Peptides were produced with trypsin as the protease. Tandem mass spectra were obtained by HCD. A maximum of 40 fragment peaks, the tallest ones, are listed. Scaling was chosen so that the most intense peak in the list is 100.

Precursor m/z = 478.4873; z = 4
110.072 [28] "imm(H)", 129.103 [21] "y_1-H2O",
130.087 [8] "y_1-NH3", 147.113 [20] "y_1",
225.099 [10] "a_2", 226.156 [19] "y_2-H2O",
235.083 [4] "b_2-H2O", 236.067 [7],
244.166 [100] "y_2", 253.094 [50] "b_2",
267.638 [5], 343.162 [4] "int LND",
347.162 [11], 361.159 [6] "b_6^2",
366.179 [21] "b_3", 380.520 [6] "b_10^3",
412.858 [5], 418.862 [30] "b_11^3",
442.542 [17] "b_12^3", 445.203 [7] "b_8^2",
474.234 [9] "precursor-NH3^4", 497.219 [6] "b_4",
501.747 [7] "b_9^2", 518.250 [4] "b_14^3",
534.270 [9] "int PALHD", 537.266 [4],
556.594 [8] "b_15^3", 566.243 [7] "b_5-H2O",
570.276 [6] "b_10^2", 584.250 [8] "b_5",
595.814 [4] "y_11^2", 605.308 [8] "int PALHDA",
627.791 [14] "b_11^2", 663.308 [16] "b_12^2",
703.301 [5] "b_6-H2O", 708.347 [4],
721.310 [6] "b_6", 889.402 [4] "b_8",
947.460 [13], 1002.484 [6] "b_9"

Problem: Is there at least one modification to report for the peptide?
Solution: No, there is none to report.

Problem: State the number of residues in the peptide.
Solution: 17 residues.

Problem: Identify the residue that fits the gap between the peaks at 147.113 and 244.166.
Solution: For a gap of 97.053, the match is proline (P), with residue mass 97.053.

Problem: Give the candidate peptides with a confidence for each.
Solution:
- DHIMSHPALHDALNDPK	99%

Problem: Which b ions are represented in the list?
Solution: b2, b3, b4, b5, b6, b8, b9, b10, b11, b12, b14 and b15.